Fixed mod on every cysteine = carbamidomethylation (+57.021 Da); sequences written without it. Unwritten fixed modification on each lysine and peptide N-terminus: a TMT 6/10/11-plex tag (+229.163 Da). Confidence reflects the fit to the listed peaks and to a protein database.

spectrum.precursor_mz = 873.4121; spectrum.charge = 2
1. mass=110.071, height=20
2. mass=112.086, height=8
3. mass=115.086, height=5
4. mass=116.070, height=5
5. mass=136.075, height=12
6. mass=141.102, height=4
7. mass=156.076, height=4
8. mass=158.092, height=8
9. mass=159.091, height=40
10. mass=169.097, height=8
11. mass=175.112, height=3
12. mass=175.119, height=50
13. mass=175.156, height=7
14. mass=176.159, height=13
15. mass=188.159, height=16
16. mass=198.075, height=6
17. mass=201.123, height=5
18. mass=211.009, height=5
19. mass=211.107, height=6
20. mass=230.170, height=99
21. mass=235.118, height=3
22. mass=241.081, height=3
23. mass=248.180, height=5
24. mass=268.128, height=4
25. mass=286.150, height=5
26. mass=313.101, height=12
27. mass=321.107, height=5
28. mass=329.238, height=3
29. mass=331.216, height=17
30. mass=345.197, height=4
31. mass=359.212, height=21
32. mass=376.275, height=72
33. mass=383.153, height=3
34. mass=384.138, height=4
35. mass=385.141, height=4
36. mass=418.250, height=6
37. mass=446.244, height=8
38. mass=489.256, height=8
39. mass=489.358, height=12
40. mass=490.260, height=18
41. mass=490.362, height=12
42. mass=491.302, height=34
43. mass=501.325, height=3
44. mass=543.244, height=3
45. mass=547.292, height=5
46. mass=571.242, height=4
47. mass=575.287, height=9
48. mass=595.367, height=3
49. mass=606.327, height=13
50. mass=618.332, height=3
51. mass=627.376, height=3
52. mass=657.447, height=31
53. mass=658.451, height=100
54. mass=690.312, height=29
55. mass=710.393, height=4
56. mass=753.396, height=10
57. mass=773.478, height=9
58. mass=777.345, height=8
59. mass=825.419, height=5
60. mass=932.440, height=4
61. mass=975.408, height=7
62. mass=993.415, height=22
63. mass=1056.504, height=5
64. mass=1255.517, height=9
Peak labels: 376.28 = y1 +K, 491.30 = y2 +D, 606.33 = y3 +N[Deamidated], 753.40 = y4 +F, 1056.50 = y7 +STD, 359.21 = b1 +E, 446.24 = b2 +S, 575.29 = b3 +E, 690.31 = b4 +D, 777.35 = b5 +S, 993.42 = b7 +TD, 1255.52 = b9 +FN[Deamidated], 975.41 = b7-H2O, 331.22 = a1, 418.25 = a2, 547.29 = a3, 230.17 = tag ion
Best hit: ESEDSTDFN[Deamidated]DK (99%)
Modifications: deamidation on N9
Error: +2.9 ppm
Intensity explained: 42%
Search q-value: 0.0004
From protein: Small ribosomal subunit protein uS2m (MRPS2, Q9Y399)
Taxon: Homo sapiens

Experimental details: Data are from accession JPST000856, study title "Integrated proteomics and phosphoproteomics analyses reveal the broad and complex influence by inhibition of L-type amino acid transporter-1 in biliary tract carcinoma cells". The sample comes from Homo sapiens. Conditions of this sample: strain: KKU-100; material: biliary tract cancer cells; extract: whole proteome. The proteins underwent trypsin digestion. Source instrument: Q Exactive.